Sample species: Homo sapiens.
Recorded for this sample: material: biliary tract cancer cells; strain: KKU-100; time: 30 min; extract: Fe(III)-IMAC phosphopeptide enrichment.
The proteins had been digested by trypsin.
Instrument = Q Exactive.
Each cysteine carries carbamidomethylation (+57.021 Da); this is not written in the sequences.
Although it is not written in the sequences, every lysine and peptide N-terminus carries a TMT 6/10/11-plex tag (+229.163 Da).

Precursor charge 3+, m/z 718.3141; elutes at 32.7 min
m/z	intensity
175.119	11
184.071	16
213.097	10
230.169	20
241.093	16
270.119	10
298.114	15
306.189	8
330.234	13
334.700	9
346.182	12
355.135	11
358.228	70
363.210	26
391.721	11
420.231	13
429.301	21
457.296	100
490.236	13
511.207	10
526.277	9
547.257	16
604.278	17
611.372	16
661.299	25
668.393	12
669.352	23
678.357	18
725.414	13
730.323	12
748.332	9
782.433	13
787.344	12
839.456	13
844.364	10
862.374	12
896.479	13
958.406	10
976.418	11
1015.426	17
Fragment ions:
  175.119 y1
  346.182 y4
  490.236 y6
  547.257 y7
  604.278 y8
  661.299 y9
  748.332 y10
  862.374 y12
  976.418 y14
  358.228 b1
  457.296 b2
  611.372 b4
  668.393 b5
  725.414 b6
  782.433 b7
  839.456 b8
  896.479 b9
  730.323 y10-H2O
  787.344 y11-H2O
  844.364 y12-H2O
  958.406 y14-H2O
  1015.426 y15-H2O
  330.234 a1
  429.301 a2
  230.169 cleaved tag
Putative peptide: QVPGGGGGGGS[Phospho]GGGGGSGGGGSGGGR
How sure: 70%
Lower-ranked matches: QVPGGGGGGGSGGGGGS[Phospho]GGGGSGGGR 30%
Observed mass: 2151.920 Da